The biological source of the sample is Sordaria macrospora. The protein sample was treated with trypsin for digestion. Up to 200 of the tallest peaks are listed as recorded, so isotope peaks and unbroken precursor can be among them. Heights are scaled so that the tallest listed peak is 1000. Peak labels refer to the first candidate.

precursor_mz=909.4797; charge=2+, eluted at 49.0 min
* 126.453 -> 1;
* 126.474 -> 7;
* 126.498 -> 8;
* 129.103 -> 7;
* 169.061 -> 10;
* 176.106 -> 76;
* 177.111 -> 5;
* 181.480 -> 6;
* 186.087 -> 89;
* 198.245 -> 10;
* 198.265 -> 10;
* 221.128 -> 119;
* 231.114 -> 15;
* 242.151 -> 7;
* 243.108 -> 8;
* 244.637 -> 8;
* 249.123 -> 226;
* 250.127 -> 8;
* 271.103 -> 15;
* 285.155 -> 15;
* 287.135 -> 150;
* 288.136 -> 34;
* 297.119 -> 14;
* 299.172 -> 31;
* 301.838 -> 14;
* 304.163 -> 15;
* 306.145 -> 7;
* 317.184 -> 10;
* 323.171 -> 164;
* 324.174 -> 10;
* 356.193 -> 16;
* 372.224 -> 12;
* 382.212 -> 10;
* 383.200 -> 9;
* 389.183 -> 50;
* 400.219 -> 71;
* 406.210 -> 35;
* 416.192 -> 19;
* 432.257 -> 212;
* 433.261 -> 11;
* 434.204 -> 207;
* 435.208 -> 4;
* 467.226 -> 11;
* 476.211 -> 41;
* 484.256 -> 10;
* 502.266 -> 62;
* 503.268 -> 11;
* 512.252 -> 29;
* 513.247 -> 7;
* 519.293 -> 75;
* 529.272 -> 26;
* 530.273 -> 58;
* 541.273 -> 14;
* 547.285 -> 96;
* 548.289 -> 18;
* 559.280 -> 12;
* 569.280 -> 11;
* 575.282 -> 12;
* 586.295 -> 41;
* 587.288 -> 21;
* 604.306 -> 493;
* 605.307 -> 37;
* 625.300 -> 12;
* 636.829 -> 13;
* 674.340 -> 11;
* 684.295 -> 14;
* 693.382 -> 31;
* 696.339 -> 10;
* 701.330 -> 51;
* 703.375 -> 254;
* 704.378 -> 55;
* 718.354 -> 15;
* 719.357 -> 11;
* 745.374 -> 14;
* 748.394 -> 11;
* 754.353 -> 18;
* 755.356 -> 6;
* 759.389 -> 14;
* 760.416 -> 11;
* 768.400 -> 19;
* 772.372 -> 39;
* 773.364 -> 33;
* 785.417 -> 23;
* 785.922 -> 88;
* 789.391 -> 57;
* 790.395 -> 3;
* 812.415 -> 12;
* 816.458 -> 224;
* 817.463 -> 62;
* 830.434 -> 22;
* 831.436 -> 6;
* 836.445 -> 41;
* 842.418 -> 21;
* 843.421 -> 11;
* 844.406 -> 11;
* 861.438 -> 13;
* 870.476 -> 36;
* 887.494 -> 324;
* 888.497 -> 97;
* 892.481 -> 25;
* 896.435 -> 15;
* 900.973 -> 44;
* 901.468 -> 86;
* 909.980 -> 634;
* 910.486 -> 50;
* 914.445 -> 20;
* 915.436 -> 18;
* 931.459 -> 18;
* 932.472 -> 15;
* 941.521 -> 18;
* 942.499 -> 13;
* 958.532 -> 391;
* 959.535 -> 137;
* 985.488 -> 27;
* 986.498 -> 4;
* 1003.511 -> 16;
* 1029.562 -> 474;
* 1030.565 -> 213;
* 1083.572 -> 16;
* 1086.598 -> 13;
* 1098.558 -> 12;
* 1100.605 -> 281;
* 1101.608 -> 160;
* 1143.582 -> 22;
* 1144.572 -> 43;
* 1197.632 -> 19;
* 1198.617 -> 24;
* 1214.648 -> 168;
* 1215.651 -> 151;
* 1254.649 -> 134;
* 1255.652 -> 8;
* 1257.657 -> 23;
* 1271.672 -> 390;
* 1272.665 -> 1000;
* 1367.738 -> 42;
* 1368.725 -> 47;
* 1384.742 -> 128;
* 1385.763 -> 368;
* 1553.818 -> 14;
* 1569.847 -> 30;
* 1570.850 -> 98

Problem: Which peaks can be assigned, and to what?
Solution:
- y3+ +REK, 432.257
- y6+ +VGD, 703.375
- y7+ +L, 816.458
- y8+ +A, 887.494
- y9+ +A, 958.532
- y10+ +A, 1029.562
- y11+ +A, 1100.605
- y14+ +LGN, 1384.742
- y16+ +GQ, 1569.847
- y16++, 785.417
- b2+ +FT, 249.123
- b3+ +G, 306.145
- b4+ +Q, 434.204
- b5+ +L, 547.285
- b6+ +G, 604.306
- b7+ +N, 718.354
- b8+ +A, 789.391
- b10+ +AA, 931.459
- b13+ +ALV, 1214.648
- b14+ +G, 1271.672
- y1-H2O+, 129.103
- y8-NH3+, 870.476
- y9-NH3+, 941.521
- y11-NH3+, 1083.572
- y14-NH3+, 1367.738
- y15-NH3++, 748.394
- b2-H2O+, 231.114
- b4-H2O+, 416.192
- b5-H2O+, 529.272
- b6-H2O+, 586.295
- b6-NH3+, 587.288
- b7-NH3+, 701.330
- b8-NH3+, 772.372
- b9-H2O+, 842.418
- b10-NH3+, 914.445
- b11-NH3+, 985.488
- b12-NH3+, 1098.558
- b13-NH3+, 1197.632
- b14-NH3+, 1254.649
- a2+, 221.128
- a4+, 406.210
- a5+, 519.293
- prec-NH3++, 900.973
- GQ internal, 186.087
- QL internal, 242.151
- GNA internal, 243.108
- LGN internal, 285.155
- TGQ internal, 287.135
- GQL internal, 299.172
- GQLG internal, 356.193
- TGQL internal, 400.219
- b2+ isotope, 250.127
- TGQ internal isotope, 288.136
- y3+ isotope, 433.261
- b4+ isotope, 435.208
- b5+ isotope, 548.289
- b6+ isotope, 605.307
- y6+ isotope, 704.378
- b7+ isotope, 719.357
- b8+ isotope, 790.395
- y7+ isotope, 817.463
- b9-H2O+ isotope, 843.421
- y8+ isotope, 888.497
- prec-NH3++ isotope, 901.468
- y9+ isotope, 959.535
- b11-NH3+ isotope, 986.498
- y10+ isotope, 1030.565
- y11+ isotope, 1101.608
- b13+ isotope, 1215.651
- b14-NH3+ isotope, 1255.652

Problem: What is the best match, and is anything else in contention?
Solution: FTGQLGNAAAALVGDREK - 99%

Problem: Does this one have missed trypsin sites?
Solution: 1; cleavage was missed after R16.

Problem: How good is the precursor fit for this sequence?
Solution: The error is +0.9 ppm, given a calculated m/z of 909.4789.

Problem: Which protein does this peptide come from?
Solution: CsbD-like domain-containing protein (SMACR_07519, A0A8S8ZYG0), residues 131 to 148.